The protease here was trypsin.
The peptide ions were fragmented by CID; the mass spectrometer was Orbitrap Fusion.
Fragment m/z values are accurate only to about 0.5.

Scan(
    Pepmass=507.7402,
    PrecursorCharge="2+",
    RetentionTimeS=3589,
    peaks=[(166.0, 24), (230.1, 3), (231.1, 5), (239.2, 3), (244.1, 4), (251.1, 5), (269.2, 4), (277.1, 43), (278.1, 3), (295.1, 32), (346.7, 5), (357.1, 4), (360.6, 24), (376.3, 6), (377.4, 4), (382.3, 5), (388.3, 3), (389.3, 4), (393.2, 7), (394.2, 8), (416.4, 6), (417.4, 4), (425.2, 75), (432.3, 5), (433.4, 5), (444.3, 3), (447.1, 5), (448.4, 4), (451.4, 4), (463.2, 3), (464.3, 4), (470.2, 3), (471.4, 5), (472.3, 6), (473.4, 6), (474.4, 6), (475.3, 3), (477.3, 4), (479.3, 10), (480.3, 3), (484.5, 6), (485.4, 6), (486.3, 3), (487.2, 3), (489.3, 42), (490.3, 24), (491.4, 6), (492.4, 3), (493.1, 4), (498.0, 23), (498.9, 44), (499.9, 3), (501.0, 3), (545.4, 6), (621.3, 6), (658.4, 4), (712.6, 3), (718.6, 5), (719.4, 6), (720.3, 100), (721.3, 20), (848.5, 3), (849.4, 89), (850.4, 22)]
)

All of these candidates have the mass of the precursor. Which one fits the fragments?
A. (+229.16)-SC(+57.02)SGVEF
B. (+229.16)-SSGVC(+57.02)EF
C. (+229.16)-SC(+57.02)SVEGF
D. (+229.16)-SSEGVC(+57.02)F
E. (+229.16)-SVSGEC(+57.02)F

A fits best. Matching the b and y ions to the spectrum gives 8 for A, 4 for B, 4 for C, 3 for D and 3 for E.

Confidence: very high, 98%
What each peak is: 166.0: y_1 | 277.1: y_2-18 | 295.1: y_2 | 394.2: y_3 | 477.3: b_2 | 498.9: parent-18^2 | 621.3: b_4 | 720.3: b_5 | 721.3: b_5 iso1 | 849.4: b_6 | 850.4: b_6 iso1